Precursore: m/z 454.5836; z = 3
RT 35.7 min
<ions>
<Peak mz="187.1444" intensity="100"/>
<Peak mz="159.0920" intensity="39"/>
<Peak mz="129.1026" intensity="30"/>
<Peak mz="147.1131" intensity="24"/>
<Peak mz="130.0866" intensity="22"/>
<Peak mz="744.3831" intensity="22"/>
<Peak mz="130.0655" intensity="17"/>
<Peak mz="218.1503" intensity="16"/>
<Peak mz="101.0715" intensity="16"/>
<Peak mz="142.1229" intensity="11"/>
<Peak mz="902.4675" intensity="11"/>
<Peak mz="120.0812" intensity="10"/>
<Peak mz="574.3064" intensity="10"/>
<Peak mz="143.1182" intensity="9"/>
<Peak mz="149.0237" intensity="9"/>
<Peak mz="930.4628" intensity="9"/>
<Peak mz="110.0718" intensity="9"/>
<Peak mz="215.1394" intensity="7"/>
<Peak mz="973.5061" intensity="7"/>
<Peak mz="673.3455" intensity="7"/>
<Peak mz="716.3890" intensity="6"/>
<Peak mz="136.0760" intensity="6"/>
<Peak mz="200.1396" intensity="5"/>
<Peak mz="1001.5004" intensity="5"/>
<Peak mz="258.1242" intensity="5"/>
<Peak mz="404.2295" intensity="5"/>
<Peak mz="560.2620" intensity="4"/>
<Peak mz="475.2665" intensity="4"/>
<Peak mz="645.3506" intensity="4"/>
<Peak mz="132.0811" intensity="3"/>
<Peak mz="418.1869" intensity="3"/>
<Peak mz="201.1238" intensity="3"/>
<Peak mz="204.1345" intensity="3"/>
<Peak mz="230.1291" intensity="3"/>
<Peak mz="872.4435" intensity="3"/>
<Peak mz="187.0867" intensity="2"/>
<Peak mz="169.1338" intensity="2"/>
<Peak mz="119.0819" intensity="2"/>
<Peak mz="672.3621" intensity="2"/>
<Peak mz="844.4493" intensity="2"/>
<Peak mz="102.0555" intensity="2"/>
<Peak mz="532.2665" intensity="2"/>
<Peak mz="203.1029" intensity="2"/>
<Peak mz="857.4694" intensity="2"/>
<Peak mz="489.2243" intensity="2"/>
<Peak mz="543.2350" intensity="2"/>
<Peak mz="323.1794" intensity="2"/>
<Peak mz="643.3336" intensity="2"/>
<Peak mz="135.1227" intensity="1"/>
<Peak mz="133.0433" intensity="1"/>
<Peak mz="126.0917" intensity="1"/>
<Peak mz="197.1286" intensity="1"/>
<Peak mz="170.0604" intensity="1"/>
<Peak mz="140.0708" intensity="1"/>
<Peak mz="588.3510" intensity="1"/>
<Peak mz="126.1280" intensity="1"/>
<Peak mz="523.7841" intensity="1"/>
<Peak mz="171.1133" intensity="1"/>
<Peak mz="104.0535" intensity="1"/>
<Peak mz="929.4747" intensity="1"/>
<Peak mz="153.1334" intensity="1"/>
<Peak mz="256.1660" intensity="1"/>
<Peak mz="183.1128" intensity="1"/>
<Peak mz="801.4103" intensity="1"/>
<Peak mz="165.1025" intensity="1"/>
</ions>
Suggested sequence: TITC(+57.02)RAAIAWAK
Confidence: tentative, 50%
Could also be: TLTC(+57.02)RAAIAWAK (tentative, 50%)
Interpreted peaks for the leading candidate: 187.14 a2, 159.09 imm(W), 129.10 y1-H2O, 147.11 y1, 130.09 y1-NH3, 218.15 y2, 574.31 y10^2+, 215.14 b2, 200.14 y2-H2O, 258.12 int. AW, 404.23 y3, 475.27 y4, 418.19 int. TC(+57.02)R, 201.12 y2-NH3, 230.13 int. AW-CO, 489.22 int. TC(+57.02)RA, 133.04 imm(C(cam)), 197.13 b2-H2O, 588.35 y5, 523.78 y9^2+, 256.17 int. AAI

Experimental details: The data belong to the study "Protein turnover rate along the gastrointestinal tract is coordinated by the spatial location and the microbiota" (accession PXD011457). Source species: Mus musculus. The sample: fraction: SAX fraction pH 3. Peptides were produced with trypsin as the protease. Fragmentation method: HCD.